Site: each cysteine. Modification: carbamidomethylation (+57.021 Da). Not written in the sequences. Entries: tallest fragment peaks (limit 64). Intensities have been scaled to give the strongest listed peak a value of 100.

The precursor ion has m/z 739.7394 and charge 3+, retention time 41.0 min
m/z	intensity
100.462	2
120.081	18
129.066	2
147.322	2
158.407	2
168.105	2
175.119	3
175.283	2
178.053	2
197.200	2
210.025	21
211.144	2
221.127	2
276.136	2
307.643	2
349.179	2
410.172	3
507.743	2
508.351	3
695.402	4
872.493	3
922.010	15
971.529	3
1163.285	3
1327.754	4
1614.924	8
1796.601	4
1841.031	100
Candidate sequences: {"GAFTPELLNRIDEIVLFNR": "fairly confident"}
Molecular formula: C101H161N27O29; Precursor error: +0.5 ppm; Protein: ATPase with chaperone activity, putative (ACA1_369850, L8GZ67); Species: Acanthamoeba castellanii; Residues the ladder does not order: G1-A2, L7-N18
Ions assigned: immonium F (120.08), b2+ (129.07), y1+ (175.12), b3+ (276.14), y14++ (872.49), y13+ (1614.92), y15+ (1841.03)

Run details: organism=Acanthamoeba castellanii str. Neff. Conditions of this sample: strain: Neff; material: purified mature cyst walls. Proteins were cut into peptides with trypsin.